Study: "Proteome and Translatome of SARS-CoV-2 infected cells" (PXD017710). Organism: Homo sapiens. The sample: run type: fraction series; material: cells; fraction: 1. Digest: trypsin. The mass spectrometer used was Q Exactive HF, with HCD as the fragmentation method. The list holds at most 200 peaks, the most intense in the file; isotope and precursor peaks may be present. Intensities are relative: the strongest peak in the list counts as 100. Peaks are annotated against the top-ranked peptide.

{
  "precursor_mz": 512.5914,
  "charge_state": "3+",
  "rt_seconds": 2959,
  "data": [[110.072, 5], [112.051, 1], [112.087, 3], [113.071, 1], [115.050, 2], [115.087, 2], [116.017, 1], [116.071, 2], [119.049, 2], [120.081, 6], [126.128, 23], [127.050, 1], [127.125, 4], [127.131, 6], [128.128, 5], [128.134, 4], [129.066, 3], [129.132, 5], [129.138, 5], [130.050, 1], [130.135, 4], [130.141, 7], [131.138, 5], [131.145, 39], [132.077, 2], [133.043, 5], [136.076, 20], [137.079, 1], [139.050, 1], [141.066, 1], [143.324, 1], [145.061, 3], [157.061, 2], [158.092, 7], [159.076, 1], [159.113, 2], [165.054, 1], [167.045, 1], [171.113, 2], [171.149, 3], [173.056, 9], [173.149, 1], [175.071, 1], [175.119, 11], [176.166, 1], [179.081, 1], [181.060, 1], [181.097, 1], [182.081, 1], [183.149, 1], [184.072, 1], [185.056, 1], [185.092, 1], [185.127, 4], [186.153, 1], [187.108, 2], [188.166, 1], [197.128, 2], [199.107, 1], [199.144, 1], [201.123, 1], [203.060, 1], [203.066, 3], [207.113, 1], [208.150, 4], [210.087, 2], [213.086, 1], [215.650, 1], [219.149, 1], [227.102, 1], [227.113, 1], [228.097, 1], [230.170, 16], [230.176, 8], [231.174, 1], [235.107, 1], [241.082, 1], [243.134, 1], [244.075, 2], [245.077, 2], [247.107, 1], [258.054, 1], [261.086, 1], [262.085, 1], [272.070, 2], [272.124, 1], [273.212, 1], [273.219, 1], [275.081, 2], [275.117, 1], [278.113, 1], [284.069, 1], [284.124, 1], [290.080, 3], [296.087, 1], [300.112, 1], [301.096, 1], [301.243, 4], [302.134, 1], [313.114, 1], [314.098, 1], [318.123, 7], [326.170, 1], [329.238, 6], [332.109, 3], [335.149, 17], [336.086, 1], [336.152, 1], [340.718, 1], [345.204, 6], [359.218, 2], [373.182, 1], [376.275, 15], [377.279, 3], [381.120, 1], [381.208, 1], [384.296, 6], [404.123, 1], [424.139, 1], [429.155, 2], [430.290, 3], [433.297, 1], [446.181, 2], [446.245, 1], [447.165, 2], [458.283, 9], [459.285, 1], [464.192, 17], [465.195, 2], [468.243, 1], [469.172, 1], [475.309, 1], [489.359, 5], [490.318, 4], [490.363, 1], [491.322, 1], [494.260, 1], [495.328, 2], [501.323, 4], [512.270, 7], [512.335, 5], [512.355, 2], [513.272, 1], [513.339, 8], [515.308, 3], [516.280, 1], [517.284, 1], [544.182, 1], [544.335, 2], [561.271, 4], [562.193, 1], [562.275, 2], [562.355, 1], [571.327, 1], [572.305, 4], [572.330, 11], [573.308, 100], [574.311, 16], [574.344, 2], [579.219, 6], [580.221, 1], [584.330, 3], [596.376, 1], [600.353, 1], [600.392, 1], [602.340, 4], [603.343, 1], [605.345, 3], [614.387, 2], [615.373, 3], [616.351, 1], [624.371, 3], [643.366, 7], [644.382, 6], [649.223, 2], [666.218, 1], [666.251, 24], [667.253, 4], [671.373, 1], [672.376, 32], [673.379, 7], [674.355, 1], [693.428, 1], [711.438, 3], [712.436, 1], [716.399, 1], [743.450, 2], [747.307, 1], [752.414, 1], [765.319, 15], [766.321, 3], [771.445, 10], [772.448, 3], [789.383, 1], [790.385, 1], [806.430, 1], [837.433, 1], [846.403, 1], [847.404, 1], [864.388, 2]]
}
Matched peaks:
  175.119 y1
  335.149 y2
  464.192 y3
  579.219 y4
  666.251 y5
  765.319 y6
  864.388 y7
  329.238 b1
  458.283 b2
  573.308 b3
  672.376 b4
  771.445 b5
  158.092 y1-NH3
  318.123 y2-NH3
  446.181 y3-H2O
  447.165 y3-NH3
  562.193 y4-NH3
  649.223 y5-NH3
  747.307 y6-H2O
  301.243 a1
  430.290 a2
  644.382 a4
  743.450 a5
  159.113 int(VS-CO)
  171.149 int(VV-CO)
  175.071 int(SD-CO)
  185.056 int(SD-H2O)
  187.108 int(VS)
  199.144 int(VV)
  203.066 int(SD)
  245.077 int(ED)
  262.085 int(EC[+57.0215]-CO)
  272.070 int(EC[+57.0215]-H2O)
  284.124 int(VSD-H2O)
  290.080 int(EC[+57.0215])
  302.134 int(VSD)
  314.098 int(SDE-H2O)
  332.109 int(SDE)
  112.087 immonium R-NH3
  133.043 immonium C(cam)
  230.170 intact tag
  126.128 tag reporter
  127.125 tag reporter
  127.131 tag reporter
  128.128 tag reporter
  128.134 tag reporter
  129.132 tag reporter
  129.138 tag reporter
  130.135 tag reporter
  130.141 tag reporter
  131.138 tag reporter
  131.145 tag reporter
  231.174 intact tag 13C
  336.152 y2 13C
  459.285 b2 13C
  465.195 y3 13C
  574.311 b3 13C
  580.221 y4 13C
  667.253 y5 13C
  673.379 b4 13C
  766.321 y6 13C
  772.448 b5 13C
First choice: [+229.1629]-VEDVVVSDEC[+57.0215]R (0.99)
Modified residues: a TMT 6/10/11-plex tag on the N-terminus and carbamidomethylation on C10 | Chemical formula: C60[13C]4H107N16[15N]O24S | Backbone bonds with an ion: 10 of 10 | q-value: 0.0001 | Organism: Homo sapiens | Neutral mass: 1534.752 Da